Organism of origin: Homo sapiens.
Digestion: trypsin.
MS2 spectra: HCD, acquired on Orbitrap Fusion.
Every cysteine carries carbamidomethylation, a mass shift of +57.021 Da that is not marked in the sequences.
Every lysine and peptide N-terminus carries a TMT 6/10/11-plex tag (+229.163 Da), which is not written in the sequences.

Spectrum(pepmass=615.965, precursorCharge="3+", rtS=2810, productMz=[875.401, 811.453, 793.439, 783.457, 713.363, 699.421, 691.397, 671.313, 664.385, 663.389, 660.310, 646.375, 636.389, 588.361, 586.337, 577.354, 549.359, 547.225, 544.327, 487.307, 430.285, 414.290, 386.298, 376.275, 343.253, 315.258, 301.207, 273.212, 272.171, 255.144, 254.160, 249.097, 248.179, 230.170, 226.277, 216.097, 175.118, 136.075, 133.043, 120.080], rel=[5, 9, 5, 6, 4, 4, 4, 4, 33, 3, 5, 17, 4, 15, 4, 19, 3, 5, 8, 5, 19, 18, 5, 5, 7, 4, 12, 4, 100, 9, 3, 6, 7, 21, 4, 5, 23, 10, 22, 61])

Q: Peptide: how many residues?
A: Residue count: 13.

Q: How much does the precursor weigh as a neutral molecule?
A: 1844.873 Da, obtained as 3 × (m/z − 1.00728).

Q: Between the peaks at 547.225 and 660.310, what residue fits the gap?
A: For a gap of 113.085, the match is leucine or isoleucine (L/I), with residue mass 113.084.

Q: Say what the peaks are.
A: 175.118 = y1 +R, 272.171 = y2 +P, 547.225 = y4 +CD, 660.310 = y5 +I, 875.401 = y7 +SQ, 301.207 = b1 +A, 414.290 = b2 +I, 577.354 = b3 +Y, 664.385 = b4 +S, 811.453 = b5 +F, 254.160 = y2-18, 255.144 = y2-17, 646.375 = b4-18, 793.439 = b5-18, 273.212 = a1, 386.298 = a2, 549.359 = a3, 636.389 = a4, 783.457 = a5, 216.097 = SQ internal, 120.080 = imm F, 133.043 = imm C(cam), 136.075 = imm Y, 230.170 = cleaved tag

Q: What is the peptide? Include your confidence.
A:
  AIYSFCSQICDPR, 0.99